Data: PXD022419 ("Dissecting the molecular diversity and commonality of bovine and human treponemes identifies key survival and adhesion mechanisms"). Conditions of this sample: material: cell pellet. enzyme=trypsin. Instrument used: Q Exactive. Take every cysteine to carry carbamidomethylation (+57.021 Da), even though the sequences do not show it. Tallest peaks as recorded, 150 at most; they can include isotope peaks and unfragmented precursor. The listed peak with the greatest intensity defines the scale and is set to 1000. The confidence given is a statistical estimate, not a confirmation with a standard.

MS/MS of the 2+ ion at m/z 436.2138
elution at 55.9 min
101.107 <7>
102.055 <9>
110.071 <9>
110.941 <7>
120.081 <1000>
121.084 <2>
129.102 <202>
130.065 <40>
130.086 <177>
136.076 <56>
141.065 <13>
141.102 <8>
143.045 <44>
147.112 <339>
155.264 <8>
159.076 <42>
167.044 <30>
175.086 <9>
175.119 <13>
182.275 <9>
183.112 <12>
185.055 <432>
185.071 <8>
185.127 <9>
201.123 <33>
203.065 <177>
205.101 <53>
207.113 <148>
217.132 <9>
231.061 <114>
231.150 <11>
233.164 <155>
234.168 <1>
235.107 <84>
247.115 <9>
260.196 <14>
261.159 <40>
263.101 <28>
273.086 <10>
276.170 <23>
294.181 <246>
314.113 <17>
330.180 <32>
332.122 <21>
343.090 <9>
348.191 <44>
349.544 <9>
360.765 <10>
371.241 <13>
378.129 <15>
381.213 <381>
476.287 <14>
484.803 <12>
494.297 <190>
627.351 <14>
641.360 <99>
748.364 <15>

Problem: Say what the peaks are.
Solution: 147.11 y1 +K, 294.18 y2 +F, 381.21 y3 +S, 494.30 y4 +I, 641.36 y5 +F, 231.06 b2 +DD, 378.13 b3 +F, 129.10 y1-H2O, 130.09 y1-NH3, 276.17 y2-H2O, 476.29 y4-H2O, 203.07 a2, 183.11 internal IS-H2O, 201.12 internal IS, 207.11 internal SF-CO, 233.16 internal FI-CO, 235.11 internal SF, 261.16 internal FI, 263.10 internal DF, 330.18 internal FIS-H2O, 348.19 internal FIS, 101.11 K immonium, 120.08 F immonium, 121.08 F immonium isotope, 234.17 internal FI-CO isotope

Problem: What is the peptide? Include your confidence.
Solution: DDFISFK
Match confidence: 99%

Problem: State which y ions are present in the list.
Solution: y1, y2, y3, y4 and y5.

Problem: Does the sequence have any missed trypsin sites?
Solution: None were missed.